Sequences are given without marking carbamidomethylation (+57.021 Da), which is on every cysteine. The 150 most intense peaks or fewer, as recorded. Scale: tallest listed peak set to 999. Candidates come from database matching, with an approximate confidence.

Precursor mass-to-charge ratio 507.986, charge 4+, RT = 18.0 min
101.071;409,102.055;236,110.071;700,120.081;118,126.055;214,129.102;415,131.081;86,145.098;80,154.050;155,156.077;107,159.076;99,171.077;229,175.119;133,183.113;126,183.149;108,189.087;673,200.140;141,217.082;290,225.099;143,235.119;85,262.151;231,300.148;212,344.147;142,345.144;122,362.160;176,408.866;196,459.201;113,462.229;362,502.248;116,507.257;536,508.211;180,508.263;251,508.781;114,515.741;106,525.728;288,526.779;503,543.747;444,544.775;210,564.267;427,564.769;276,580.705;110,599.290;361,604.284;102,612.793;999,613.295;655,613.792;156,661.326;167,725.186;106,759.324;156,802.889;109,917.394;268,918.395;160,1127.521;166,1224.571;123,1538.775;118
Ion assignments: 101.07 [immonium Q], 102.06 [immonium E], 110.07 [immonium H], 131.08 [internal SA-CO], 159.08 [internal SA], 175.12 [y1], 189.09 [a2], 217.08 [b2], 225.10 [internal SH], 235.12 [internal HP], 262.15 [y2], 300.15 [y5^2+], 344.15 [internal SHH-H2O], 345.14 [b3], 362.16 [internal SHH], 408.87 [y11^3+], 459.20 [y8^2+], 462.23 [y4], 515.74 [y9^2+], 564.27 [y10^2+], 564.77 [y10^2+ isotope], 599.29 [y5], 604.28 [y11-NH3^2+], 612.79 [y11^2+], 613.30 [y11^2+ isotope], 613.79 [y11^2+ 2nd isotope], 759.32 [y6], 917.39 [y8], 918.40 [y8 isotope], 1127.52 [y10], 1224.57 [y11]
Putative peptide: SEQVSHHPPISACHAESR
Estimated probability: 99%
Other possibilities: n/a
Modified residues: only the fixed ones | Molecular formula: C83H129N29O29S | Intensity explained: 63% | Protein: Oxysterol-binding protein-related protein 3 (OSBPL3, Q9H4L5) | Protein positions: 626-643 | Organism: Homo sapiens | Observed mass: 2027.915 Da | Peptide ends: one end was not made by the enzyme

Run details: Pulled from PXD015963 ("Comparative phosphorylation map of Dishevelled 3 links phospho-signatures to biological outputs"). The analysed material came from Homo sapiens. The sample: strain: HEK293T; material: cells, anti-FLAG immunoprecipitate (DVL3 gel band); genotype: FLAG-DVL3 overexpression; treatment: control (empty vector pcDNA3); extract: TiO2 phosphopeptide enrichment. Proteolysis: trypsin. MS2 spectra: HCD, acquired on LTQ Orbitrap Elite.